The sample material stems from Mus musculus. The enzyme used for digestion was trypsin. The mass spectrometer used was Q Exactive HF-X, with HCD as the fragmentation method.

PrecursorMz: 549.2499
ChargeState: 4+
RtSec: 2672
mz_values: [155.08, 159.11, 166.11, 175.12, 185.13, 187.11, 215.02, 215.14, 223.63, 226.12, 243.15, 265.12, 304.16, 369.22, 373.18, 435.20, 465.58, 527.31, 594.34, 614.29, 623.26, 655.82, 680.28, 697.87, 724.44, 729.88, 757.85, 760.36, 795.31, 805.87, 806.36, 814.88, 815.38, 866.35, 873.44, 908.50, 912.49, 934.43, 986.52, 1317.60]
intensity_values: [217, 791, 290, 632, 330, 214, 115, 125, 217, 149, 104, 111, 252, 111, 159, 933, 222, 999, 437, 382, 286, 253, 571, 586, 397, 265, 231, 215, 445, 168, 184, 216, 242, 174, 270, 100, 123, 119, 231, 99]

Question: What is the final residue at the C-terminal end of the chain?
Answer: Residue: arginine (R).

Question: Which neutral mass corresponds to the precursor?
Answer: Take the m/z, subtract 1.00728, multiply what remains by 4, and you get 2192.970 Da.

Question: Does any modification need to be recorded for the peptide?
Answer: No, there is none to report.

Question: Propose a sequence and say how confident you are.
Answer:
1. RLEDDRAWQGTADGGMMER, 0.99

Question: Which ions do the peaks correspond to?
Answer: y1 at 175.12 | y2 at 304.16 | y3 at 435.20 | y5 at 623.26 | y6 at 680.28 | y7 at 795.31 | y8 at 866.35 | b10^2+ at 614.29 | b13^2+ at 757.85 | b15^2+ at 814.88 | b11-H2O^2+ at 655.82 | b15-H2O^2+ at 805.87 | b15-NH3^2+ at 806.36 | b15^2+ 13C at 815.38

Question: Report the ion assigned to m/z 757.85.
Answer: m/z 757.85 = b13^2+; the first 13 residues (RLEDDRAWQGTAD), charge 2+.

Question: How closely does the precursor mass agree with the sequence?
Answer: m/z (calc) = 549.2496; error = +0.6 ppm.